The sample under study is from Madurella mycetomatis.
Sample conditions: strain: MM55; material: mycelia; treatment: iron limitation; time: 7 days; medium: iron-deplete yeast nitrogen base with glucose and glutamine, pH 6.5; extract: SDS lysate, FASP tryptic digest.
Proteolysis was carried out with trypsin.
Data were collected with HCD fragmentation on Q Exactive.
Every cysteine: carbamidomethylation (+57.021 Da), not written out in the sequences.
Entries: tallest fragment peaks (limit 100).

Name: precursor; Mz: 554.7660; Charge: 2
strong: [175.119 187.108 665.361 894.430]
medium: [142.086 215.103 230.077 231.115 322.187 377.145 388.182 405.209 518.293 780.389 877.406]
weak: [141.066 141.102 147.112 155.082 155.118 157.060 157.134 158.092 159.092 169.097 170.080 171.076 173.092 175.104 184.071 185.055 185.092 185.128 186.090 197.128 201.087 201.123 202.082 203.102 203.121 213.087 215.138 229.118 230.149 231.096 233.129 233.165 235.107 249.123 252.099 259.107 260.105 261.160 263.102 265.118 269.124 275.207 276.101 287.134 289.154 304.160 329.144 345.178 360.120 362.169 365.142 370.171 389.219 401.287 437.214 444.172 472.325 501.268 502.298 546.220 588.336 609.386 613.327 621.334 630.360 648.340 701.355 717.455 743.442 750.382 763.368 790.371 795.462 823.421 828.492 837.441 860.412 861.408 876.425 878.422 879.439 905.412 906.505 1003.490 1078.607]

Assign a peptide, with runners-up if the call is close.
DVNDFITER (confidence 0.99)

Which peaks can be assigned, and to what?
158.092 is y1-NH3, 175.119 is y1, 187.108 is a2, 197.128 is internal IT-H2O, 202.082 is internal ND-CO, 203.102 is internal TE-CO, 213.087 is internal TE-H2O, 215.103 is b2, 215.138 is internal IT, 230.077 is internal ND, 231.096 is internal TE, 233.165 is internal FI-CO, 235.107 is internal DF-CO, 261.160 is internal FI, 263.102 is internal DF, 287.134 is y2-NH3, 304.160 is y2, 329.144 is b3, 377.145 is internal NDF, 388.182 is y3-NH3, 405.209 is y3, 444.172 is b4, 501.268 is y4-NH3, 518.293 is y4, 648.340 is y5-NH3, 665.361 is y5, 763.368 is y6-NH3, 780.389 is y6, 876.425 is y7-H2O, 877.406 is y7-NH3, 894.430 is y7

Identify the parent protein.
Serine--tRNA ligase, cytoplasmic (MMYC01_200713, A0A175WDN5), residues 3 to 11.

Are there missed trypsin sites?
None.